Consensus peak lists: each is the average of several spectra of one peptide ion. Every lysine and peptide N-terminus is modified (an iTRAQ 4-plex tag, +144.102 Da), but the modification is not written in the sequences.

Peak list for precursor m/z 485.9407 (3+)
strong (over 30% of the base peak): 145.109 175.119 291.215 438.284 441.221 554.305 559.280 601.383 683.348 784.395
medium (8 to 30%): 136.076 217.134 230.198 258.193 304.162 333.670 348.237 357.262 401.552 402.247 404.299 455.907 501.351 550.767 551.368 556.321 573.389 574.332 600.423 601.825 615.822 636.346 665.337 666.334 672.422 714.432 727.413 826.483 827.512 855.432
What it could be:
1. LVPFATELHER (prob. 0.99)
Modified residues: only the fixed ones
Matched intensity: 49%
Order not shown by the fragments: P3-F4
Marked peaks: whole tag (145.109), y1 (175.119), a1 (230.198), b1 (258.193), y2 (304.162), b2 (357.262), y3 (441.221), y4 (554.305), a4 (573.389), b4 (601.383), y5-H2O (665.337), b5 (672.422), y5 (683.348), y6 (784.395), y7 (855.432)

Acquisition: The sample originates from Plasmodium falciparum. Peptide fragmentation: HCD.